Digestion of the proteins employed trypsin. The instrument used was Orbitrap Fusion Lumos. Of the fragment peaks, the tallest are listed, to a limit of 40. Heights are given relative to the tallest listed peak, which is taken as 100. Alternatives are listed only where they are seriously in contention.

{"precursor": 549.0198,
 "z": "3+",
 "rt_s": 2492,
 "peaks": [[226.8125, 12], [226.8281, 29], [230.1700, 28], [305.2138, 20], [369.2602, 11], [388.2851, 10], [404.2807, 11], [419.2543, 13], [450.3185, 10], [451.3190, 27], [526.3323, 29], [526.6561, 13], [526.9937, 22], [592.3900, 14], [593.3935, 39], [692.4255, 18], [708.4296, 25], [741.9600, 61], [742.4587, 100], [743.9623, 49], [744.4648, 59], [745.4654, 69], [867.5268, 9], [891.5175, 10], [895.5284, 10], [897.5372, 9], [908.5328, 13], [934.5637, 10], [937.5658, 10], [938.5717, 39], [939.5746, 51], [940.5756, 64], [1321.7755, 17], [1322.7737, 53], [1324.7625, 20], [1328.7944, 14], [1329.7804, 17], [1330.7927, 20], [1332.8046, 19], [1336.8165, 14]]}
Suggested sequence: (tmtpro)-K(tmtpro)TVDAAK(tmtpro), probability 90%
Modified residues: a TMTpro tag on the N-terminus, a TMTpro tag on K1 and a TMTpro tag on K7 | Molecular formula: C55[13C]21H132N12[15N]6O20 | Intensity explained: 14% | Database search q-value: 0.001 | Observed mass: 1644.038 Da | Residues the ladder does not order: T2-V3
Labelled peaks:
whole tag 305.2138
b1^2 369.2602
y1 451.3190
y3 593.3935
y4 708.4296
y6-17 891.5175
y6 908.5328